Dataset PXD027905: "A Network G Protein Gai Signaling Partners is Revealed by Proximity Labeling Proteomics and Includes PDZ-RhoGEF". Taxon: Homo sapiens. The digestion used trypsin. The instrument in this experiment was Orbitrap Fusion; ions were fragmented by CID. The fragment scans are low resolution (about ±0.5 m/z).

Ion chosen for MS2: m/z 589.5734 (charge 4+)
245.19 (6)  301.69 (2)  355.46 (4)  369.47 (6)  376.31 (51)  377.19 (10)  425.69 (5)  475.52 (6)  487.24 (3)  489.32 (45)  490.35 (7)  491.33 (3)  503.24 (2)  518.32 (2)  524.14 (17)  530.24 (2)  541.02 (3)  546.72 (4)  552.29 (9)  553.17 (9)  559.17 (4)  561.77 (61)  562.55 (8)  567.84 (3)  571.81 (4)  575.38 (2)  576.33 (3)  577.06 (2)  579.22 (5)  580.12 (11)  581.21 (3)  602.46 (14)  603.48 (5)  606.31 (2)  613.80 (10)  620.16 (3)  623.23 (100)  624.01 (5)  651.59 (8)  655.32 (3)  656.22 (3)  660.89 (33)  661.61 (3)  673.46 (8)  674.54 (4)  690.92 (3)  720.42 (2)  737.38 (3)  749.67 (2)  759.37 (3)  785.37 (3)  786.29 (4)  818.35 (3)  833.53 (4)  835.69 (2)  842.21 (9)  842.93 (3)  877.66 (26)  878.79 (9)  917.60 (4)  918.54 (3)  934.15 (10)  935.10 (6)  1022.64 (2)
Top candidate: [TMT6plex]-DYSADTLAHHNDIALLK[TMT6plex], 0.90
Formula: C99[13C]8H169N25[15N]2O32
Theoretical neutral mass: 2354.2636 Da
Precursor mass error: +0.4 ppm
Explained intensity: 66%
Cleavages seen: 5 of 16
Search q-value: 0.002
Taxon: Homo sapiens
Matched peaks: y1 at 376.31, y2 at 489.32, y4 at 673.46, b12^2+ at 785.37, b12^3+ at 524.14, b13^2+ at 842.21, b13^3+ at 561.77, b14^2+ at 877.66, b15^2+ at 934.15, b15^3+ at 623.23, b16^3+ at 660.89, y3 or b9^2+ at 602.46, y1 13C at 377.19, y2 13C at 490.35, y4 13C at 674.54